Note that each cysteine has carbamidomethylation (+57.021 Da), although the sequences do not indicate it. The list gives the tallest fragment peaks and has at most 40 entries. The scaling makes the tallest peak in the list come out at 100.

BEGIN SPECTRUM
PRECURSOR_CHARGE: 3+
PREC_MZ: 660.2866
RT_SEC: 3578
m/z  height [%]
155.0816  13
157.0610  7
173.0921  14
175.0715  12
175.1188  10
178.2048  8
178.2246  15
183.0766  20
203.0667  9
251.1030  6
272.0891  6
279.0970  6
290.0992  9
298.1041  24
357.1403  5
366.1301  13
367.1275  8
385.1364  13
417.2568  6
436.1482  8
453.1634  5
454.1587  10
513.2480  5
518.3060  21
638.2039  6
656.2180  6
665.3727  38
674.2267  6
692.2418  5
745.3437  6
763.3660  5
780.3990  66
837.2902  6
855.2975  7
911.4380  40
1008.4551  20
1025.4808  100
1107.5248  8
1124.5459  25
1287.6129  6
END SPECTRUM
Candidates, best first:
* EADSSSDYVNMDFTK[GG]R, probability 99%
PTMs: a diglycine remnant of ubiquitin on K15; Precursor mass error: +0.3 ppm; Matched intensity: 87%; Backbone bonds with an ion: 10 of 15; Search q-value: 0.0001; Protein match: Insulin receptor substrate 4 (IRS4, O14654); Order not shown by the fragments: E1-S5, S6-D7
Peaks accounted for: 157.0610 -> int SS-H2O; 173.0921 -> a2; 175.0715 -> int SS; 175.1188 -> y1; 183.0766 -> b2-H2O; 203.0667 -> int DS; 251.1030 -> int DY-CO; 272.0891 -> int DSS-H2O; 279.0970 -> int DY; 290.0992 -> int DSS; 298.1041 -> b3-H2O; 366.1301 -> int SDY; 385.1364 -> b4-H2O; 417.2568 -> y2; 453.1634 -> int SSDY; 513.2480 -> y7(2+); 518.3060 -> y3; 665.3727 -> y4; 674.2267 -> b7-H2O; 692.2418 -> b7; 745.3437 -> y11(2+); 763.3660 -> y5-NH3; 780.3990 -> y5; 837.2902 -> b8-H2O; 855.2975 -> b8; 911.4380 -> y6; 1008.4551 -> y7-NH3; 1025.4808 -> y7; 1107.5248 -> y8-NH3; 1124.5459 -> y8; 1287.6129 -> y9

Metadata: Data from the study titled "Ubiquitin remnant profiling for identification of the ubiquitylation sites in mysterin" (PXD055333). Taxonomy: Homo sapiens. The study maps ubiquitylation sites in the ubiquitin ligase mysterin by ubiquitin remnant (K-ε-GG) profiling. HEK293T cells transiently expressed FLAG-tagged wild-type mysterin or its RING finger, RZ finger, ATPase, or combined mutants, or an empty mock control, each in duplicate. The sample: strain: HEK293T; material: cells; genotype: mysterin RING finger and RZ finger mutant (H4014N/H4509A) overexpression; extract: K-ε-GG ubiquitin remnant peptide enrichment. Peptides were generated by digestion with trypsin. Which instrument and fragmentation? Orbitrap Fusion Lumos and HCD.